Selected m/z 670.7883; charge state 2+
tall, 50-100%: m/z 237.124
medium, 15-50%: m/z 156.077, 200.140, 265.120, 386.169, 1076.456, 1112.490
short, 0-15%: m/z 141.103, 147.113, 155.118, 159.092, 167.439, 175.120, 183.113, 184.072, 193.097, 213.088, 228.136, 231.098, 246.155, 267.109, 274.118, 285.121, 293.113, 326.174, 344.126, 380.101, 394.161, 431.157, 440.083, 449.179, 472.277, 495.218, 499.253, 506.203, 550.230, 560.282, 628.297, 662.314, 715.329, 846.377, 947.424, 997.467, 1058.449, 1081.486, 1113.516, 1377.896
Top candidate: TYETMSEITEH [0.99]
Calculated monoisotopic mass: 1339.5602 Da
Backbone bonds with an ion: 9 of 10
Measured neutral mass: 1339.562 Da
Termini: one end was not made by the enzyme
Fragment assignments: 237.124 (a2), 265.120 (b2), 156.077 (y1), 1076.456 (y9), 386.169 (y3), 715.329 (y6), 947.424 (y8), 1058.449 (y9-H2O), 846.377 (y7), 628.297 (y5), 285.121 (y2), 499.253 (y4), 394.161 (b3), 293.113 (internal YE), 213.088 (internal ET-H2O), 267.109 (y2-H2O), 231.098 (internal ET), 495.218 (b4)

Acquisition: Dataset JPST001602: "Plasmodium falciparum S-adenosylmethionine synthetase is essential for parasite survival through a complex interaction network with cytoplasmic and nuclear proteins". The sample: organism: Plasmodium falciparum; strain: NF54; extract: streptavidin pull-down of biotinylated proteins; method: nanoLC-MS/MS Orbitrap Exploris 480 DDA positive mode. Protease: trypsin. Note that fragmentation was by HCD.